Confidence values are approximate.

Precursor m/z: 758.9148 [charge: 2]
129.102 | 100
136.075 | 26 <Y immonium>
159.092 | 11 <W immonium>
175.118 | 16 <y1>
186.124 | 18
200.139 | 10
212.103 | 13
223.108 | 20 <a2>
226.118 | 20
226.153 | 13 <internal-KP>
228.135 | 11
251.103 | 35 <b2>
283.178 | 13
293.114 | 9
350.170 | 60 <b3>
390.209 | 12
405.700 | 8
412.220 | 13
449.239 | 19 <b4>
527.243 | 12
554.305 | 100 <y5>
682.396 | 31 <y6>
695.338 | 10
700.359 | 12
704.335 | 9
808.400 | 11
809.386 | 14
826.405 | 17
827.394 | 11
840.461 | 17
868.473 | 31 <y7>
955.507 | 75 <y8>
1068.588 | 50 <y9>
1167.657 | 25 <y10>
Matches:
- SYVVLSWKPPGQR	firm, 99%
Modified residues: none; Share of listed intensity explained: 60%; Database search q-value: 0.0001; From protein: Myomesin-1 (Myom1, Q62234); Organism: Mus musculus; Neutral mass: 1515.815 Da; Residues whose order the peaks leave open: S1-Y2, P9-Q12

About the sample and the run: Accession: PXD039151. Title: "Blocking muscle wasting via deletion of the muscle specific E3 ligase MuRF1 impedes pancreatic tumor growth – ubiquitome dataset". The biological material was derived from Mus musculus. Recorded for this sample: material: tibialis anterior muscle (pooled); extract: diGly (K-ε-GG) ubiquitin remnant peptide enrichment. Proteins were subjected to digestion with trypsin. MS instrument: Orbitrap Fusion Lumos | fragmentation: HCD.